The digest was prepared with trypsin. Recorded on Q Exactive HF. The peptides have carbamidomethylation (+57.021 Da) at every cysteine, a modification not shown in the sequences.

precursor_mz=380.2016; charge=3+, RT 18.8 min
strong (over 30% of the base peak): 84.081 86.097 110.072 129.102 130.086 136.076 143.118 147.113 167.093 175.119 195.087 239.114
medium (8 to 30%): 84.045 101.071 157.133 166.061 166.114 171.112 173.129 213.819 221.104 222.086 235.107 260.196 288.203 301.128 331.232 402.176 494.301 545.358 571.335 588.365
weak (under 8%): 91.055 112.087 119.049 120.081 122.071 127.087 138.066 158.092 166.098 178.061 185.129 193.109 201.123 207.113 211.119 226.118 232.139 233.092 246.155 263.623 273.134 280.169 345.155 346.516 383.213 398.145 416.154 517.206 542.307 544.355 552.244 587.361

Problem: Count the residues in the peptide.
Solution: 9 amino acid residues.

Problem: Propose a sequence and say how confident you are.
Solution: THYDKYALK 99%

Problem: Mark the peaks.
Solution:
* 147.113 = y1
* 260.196 = y2
* 331.232 = y3
* 494.301 = y4
* 346.516 = y8+++
* 239.114 = b2
* 402.176 = b3
* 517.206 = b4
* 129.102 = y1-H2O
* 130.086 = y1-NH3
* 221.104 = b2-H2O
* 211.119 = a2
* 157.133 = internal AL-CO
* 185.129 = internal AL
* 207.113 = internal YA-CO
* 235.107 = internal YA
* 273.134 = internal HY-CO
* 301.128 = internal HY
* 416.154 = internal HYD
* 84.081 = imm K-NH3
* 86.097 = imm L/I
* 110.072 = imm H
* 136.076 = imm Y